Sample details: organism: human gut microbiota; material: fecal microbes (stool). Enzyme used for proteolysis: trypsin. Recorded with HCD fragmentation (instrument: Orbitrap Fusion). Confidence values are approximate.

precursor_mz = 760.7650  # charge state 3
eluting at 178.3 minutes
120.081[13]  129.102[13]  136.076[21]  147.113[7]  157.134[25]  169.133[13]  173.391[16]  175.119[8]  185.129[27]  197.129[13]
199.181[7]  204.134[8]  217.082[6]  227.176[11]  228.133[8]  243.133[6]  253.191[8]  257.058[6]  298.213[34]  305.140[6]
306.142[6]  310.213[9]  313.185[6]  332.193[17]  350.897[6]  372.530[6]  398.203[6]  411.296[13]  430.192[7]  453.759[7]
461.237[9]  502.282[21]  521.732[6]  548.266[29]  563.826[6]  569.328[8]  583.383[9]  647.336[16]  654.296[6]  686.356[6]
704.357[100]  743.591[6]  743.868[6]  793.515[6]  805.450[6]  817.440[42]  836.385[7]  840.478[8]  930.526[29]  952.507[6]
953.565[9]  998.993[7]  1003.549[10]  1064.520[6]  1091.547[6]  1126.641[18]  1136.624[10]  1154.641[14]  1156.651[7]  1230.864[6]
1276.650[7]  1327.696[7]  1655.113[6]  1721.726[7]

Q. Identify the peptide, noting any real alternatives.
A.
- AILLTAQELNSPVILGVSEGAGK [99%]

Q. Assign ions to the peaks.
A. 129.102 [y1-H2O], 147.113 [y1], 157.134 [a2], 169.133 [int(PV-CO)], 185.129 [b2], 197.129 [int(PV)], 199.181 [int(IL-CO)], 204.134 [y2], 217.082 [int(SE)], 227.176 [int(IL)], 228.133 [int(LN)], 243.133 [int(EL)], 298.213 [b3], 310.213 [int(PVI)], 332.193 [y4], 398.203 [int(NSPV)], 411.296 [b4], 430.192 [int(TAQE)], 461.237 [y5], 548.266 [y6], 563.826 [y12^2], 583.383 [b6], 647.336 [y7], 704.357 [y8], 817.440 [y9], 840.478 [b8], 930.526 [y10], 953.565 [b9], 1126.641 [y12], 1136.624 [b11-H2O], 1154.641 [b11]